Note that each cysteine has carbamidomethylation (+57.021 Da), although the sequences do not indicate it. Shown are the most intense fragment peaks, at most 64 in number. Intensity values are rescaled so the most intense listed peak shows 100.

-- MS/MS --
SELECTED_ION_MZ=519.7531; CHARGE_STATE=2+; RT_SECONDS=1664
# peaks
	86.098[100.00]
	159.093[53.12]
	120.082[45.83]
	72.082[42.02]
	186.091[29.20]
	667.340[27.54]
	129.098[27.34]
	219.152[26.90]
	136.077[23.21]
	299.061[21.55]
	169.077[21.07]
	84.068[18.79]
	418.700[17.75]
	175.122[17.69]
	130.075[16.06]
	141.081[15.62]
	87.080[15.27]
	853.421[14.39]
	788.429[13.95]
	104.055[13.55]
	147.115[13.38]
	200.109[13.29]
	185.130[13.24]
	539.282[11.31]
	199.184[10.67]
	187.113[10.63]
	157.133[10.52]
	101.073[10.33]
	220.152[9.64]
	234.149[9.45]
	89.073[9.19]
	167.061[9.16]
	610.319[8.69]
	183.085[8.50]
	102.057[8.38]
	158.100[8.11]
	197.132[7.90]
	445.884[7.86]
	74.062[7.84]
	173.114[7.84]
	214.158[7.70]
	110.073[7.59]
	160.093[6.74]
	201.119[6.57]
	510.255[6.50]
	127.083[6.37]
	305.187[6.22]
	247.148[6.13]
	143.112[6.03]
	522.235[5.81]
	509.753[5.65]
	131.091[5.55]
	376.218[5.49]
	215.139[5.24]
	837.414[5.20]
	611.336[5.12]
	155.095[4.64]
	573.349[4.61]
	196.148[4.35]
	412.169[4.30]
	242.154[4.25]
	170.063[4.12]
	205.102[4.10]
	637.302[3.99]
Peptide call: ANWGAYAASK, probability 99%
Modified residues: none; Elemental formula: C47H67N13O14; Mass error: -1.3 ppm; Intensity explained: 25%; Backbone bonds with an ion: 8 of 9; Species: Escherichia coli; Precursor neutral mass: 1037.492 Da
Identified fragments: immonium W (159.09) | b2 (186.09) | y7 (667.34) | immonium Y (136.08) | y8-NH3(2+) (418.70) | y8 (853.42) | y1 (147.12) | y5 (539.28) | y2 (234.15) | y6 (610.32) | y3 (305.19) | y4 (376.22) | b4-NH3 (412.17)

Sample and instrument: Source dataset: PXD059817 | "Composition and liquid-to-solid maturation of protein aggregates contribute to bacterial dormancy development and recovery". The sample was sourced from Escherichia coli. The study examines how protein aggregation, especially of energy-related proteins, drives ATP depletion and dormancy in Escherichia coli, and how aggregates mature from liquid-like condensates to solid aggregates during the transition from persister to viable-but-nonculturable state. Insoluble protein aggregates were isolated from cultures and analysed by proteomics; only one run is deposited. The sample: material: cells; extract: insoluble protein aggregates (detergent-washed pellet). Enzymatic digestion was performed using trypsin. Acquisition instrument: Q Exactive HF.